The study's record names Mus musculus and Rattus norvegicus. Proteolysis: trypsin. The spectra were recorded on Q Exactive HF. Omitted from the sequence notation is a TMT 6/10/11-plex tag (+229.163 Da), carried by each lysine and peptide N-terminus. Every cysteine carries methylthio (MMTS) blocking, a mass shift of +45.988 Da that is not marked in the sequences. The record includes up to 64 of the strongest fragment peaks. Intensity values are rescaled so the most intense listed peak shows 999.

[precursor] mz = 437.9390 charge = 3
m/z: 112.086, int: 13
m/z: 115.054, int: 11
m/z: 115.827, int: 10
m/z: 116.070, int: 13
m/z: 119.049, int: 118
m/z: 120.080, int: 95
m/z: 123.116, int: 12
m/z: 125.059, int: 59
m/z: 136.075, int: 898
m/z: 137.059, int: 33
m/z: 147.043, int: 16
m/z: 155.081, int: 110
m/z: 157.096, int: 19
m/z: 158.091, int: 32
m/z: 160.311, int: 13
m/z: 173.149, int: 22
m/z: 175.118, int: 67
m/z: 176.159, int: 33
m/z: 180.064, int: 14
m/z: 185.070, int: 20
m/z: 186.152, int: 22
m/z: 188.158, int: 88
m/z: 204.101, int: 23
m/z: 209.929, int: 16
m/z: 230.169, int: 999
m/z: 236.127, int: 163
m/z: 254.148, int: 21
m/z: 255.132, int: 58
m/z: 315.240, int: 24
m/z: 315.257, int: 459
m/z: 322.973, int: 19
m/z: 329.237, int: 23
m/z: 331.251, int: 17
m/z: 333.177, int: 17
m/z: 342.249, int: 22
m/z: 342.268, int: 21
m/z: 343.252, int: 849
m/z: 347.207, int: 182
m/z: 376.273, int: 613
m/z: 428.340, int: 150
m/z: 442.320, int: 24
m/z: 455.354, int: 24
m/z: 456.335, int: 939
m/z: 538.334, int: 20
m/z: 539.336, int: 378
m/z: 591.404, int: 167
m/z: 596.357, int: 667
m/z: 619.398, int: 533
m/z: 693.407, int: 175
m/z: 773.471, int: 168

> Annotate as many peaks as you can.
136.075 imm(Y), 155.081 PG internal, 230.169 intact tag, 315.257 a1, 343.252 b1, 347.207 y4++, 376.273 y1, 428.340 a2, 456.335 b2, 539.336 y2, 591.404 a3, 596.357 y3, 619.398 b3, 693.407 y4, 773.471 b5

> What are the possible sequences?
LLYPGYK (very high, 99%)

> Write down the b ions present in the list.
b1, b2, b3 and b5.

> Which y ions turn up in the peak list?
y1, y2, y3 and y4.

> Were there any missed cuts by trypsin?
None were missed.

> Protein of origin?
Rab3 GTPase-activating protein non-catalytic subunit (Rab3gap2, Q8BMG7, Mus musculus), residues 495 to 501 (shared; other genes: 2).